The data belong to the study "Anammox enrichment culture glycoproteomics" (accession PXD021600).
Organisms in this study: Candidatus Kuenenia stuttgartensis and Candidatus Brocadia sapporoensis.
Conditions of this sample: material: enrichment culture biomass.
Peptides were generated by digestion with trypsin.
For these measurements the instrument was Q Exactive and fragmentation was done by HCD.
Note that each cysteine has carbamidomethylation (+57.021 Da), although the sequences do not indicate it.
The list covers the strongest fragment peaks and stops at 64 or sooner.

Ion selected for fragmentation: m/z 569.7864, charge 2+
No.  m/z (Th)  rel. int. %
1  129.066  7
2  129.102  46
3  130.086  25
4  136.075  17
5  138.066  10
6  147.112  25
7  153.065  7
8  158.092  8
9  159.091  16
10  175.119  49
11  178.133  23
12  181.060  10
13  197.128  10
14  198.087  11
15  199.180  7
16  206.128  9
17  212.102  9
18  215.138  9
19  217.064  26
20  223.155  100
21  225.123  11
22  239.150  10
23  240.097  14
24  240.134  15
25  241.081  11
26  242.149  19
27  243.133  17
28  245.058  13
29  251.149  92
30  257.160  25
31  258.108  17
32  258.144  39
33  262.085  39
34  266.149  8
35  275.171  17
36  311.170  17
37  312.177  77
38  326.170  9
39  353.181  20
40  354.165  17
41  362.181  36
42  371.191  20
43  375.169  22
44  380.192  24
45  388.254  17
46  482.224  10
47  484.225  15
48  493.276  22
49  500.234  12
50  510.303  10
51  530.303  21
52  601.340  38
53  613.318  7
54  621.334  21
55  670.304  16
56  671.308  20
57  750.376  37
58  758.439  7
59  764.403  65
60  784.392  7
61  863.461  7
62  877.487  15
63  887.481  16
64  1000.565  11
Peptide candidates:
#1 M[+15.9949]NIYAGNLAR: 0.99
Monoisotopic mass: 1137.5601 Da
Error: -1.6 ppm
Share of listed intensity explained: 23%
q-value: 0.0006
Protein match: RNA binding protein (rdb1, Q1PYP7)
Protein positions: 1-10
Neutral mass: 1137.558 Da
Fragment matches: 764.403 [y7]; 175.119 [y1]; 262.085 [b2]; 601.340 [y6]; 375.169 [b3]; 530.303 [y5]; 311.170 [b3-CH4SO]; 136.075 [immonium Y]; 877.487 [y8]; 245.058 [b2-NH3]; 198.087 [b2-CH4SO]; 158.092 [y1-NH3]